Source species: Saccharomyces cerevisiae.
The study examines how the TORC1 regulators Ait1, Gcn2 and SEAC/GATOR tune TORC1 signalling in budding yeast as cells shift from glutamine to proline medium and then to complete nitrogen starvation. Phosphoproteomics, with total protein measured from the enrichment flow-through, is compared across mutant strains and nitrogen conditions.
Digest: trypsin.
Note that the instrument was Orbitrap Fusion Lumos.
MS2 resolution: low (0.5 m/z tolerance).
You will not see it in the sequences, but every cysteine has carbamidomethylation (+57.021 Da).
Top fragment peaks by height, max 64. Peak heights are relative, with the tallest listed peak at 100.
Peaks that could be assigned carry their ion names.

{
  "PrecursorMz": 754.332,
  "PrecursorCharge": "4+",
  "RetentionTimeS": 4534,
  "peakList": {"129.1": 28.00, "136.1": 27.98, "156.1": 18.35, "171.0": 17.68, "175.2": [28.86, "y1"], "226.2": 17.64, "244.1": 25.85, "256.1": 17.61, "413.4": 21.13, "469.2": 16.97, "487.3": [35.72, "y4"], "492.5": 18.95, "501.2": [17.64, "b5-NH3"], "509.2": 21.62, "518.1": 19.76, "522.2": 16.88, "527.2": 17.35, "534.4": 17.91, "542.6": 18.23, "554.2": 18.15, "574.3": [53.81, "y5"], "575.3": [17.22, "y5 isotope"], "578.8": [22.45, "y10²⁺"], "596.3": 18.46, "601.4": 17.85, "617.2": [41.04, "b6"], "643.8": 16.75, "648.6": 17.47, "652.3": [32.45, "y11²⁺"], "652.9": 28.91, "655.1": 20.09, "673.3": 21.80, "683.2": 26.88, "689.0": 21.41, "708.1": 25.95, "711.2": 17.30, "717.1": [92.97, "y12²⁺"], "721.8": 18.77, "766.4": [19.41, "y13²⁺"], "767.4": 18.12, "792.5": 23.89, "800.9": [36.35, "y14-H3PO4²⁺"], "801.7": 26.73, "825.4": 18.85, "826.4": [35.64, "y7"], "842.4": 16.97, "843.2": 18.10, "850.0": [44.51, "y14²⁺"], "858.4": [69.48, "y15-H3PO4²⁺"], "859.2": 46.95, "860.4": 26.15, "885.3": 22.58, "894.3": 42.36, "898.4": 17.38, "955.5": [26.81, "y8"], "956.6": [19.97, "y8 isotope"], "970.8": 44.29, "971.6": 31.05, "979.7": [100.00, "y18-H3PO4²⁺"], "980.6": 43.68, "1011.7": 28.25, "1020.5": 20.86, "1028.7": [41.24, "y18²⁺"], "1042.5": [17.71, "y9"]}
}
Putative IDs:
- TSQSNVGDAVGNADS(+79.97)VEFNSEHDSPSKR - confident
Chemical formula: C118H185N38O53P
Theoretical neutral mass: 3013.2687 Da
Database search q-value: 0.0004
Source protein: Myo-inositol transporter 1 (ITR1, P30605)